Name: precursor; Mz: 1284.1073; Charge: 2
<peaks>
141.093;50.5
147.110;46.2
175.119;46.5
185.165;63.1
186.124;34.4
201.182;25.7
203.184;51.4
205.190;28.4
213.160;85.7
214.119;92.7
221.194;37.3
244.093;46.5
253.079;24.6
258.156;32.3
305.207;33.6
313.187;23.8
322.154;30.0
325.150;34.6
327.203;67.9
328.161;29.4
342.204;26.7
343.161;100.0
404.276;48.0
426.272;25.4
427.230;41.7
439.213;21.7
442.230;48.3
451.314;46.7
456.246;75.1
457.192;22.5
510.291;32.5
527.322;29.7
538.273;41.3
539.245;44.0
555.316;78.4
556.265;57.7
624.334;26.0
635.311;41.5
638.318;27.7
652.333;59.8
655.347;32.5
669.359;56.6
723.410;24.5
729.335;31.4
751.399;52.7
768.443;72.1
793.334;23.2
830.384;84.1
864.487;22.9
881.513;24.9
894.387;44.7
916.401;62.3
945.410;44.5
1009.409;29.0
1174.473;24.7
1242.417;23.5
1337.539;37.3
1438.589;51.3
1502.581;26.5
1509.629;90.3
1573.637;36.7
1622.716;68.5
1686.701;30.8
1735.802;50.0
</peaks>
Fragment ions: 175.119 is y1 +R | 322.154 is y2 +M[+15.9949] | 793.334 is y7 | 894.387 is y8 +T | 1009.409 is y9 +D | 1502.581 is y13 | 1573.637 is y14 +A | 1686.701 is y15 +I | 213.160 is b2 +IV | 342.204 is b3 +E | 456.246 is b4 +N | 555.316 is b5 +V | 669.359 is b6 +N | 881.513 is b8 +VI | 258.156 is y2-CH4SO | 729.335 is y7-CH4SO | 830.384 is y8-CH4SO | 945.410 is y9-CH4SO | 1174.473 is y11-CH4SO | 1337.539 is y12-CH4SO | 1438.589 is y13-CH4SO | 1509.629 is y14-CH4SO | 1622.716 is y15-CH4SO | 1735.802 is y16-CH4SO | 439.213 is b4-NH3 | 652.333 is b6-NH3 | 751.399 is b7-NH3 | 864.487 is b8-NH3 | 185.165 is a2 | 527.322 is a5 | 313.187 is internal VNV | 325.150 is internal VEN-H2O | 327.203 is internal NVI | 328.161 is internal NVN | 343.161 is internal VEN | 426.272 is internal VNVI | 427.230 is internal NVNV | 442.230 is internal VENV
Top hit: IVENVNVIIATYNDDTGPMGEM[+15.9949]R
Posterior probability: 0.85
Close rivals: IVENVNVIIATYNDDTGPM[+15.9949]GEMR - 0.10
These differ only in where the modification sits.
Elemental formula: C108H175N29O39S2 | Bond coverage: 13 of 22 | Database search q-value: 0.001 | Observed mass: 2566.200 Da | Order not fixed by the main ion series: I1-V2, V7-I8, T11-D14, G17-E21

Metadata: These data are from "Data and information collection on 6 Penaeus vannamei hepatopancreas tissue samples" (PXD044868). The specimen is from Penaeus vannamei. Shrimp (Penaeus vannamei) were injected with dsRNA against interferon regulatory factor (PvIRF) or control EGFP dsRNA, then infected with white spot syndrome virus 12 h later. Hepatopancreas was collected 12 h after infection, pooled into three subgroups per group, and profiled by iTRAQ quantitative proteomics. Sample details: material: hepatopancreas; treatment: white spot syndrome virus infection; time: 12 h post infection. Protein cleavage by trypsin. Measurements were performed with Q Exactive HF as the instrument.